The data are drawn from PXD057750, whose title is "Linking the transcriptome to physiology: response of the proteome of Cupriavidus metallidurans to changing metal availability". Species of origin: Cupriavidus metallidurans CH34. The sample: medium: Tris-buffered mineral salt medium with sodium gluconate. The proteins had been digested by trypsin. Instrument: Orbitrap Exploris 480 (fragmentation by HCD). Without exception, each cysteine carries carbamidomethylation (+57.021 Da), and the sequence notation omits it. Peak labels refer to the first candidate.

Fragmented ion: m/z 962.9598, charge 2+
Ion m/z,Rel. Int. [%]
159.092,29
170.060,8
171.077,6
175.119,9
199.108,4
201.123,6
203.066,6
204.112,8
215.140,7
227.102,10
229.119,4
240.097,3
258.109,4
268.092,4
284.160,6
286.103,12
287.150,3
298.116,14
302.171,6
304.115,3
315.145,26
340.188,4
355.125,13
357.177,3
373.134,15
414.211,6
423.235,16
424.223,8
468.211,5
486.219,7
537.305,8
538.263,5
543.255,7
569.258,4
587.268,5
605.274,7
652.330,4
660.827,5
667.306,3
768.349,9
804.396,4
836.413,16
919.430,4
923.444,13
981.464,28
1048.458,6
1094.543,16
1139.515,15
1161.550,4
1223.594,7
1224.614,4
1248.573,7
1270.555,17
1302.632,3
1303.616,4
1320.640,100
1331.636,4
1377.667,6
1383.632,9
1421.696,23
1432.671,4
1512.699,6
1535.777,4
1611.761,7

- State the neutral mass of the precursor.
  1923.905 Da, i.e. (m/z − 1.00728) × 2.

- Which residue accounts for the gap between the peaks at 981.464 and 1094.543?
  A gap of 113.079 fits leucine or isoleucine (L/I), residue mass 113.084.

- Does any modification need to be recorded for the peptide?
  Modifications to report: none.

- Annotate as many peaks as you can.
  175.12 = y(1) +R | 423.24 = y(3) +FT | 538.26 = y(4) +D | 667.31 = y(5) +E | 768.35 = y(6) +T | 981.46 = y(9) +GGV | 1094.54 = y(10) +L | 1223.59 = y(11) +E | 1320.64 = y(12) +P | 660.83 = y(12) 2+ | 1421.70 = y(13) +T | 203.07 = b(2) +DS | 304.12 = b(3) +T | 605.27 = b(6) +SLT | 1302.63 = y(12)-H2O | 1303.62 = y(12)-NH3 | 286.10 = b(3)-H2O | 373.13 = b(4)-H2O | 486.22 = b(5)-H2O | 587.27 = b(6)-H2O | 199.11 = int. TP | 201.12 = int. SL | 215.14 = int. LT | 227.10 = int. PE | 284.16 = int. TSL-H2O | 302.17 = int. TSL | 340.19 = int. PEL | 357.18 = int. ELGG

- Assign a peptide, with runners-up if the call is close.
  {"DSTSLTPELGGVTEDFTR": "confident"}

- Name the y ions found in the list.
  y1, y3, y4, y5, y6, y9, y10, y11, y12 and y13.

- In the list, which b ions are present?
  b2, b3 and b6.

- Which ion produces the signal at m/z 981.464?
  The peak at m/z 981.464 belongs to y(9), i.e. the last 9 residues (GGVTEDFTR), charge 1+.

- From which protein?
  Glutamyl-tRNA(Gln) amidotransferase subunit A (gatA, Q1LSE1), residues 238 to 255.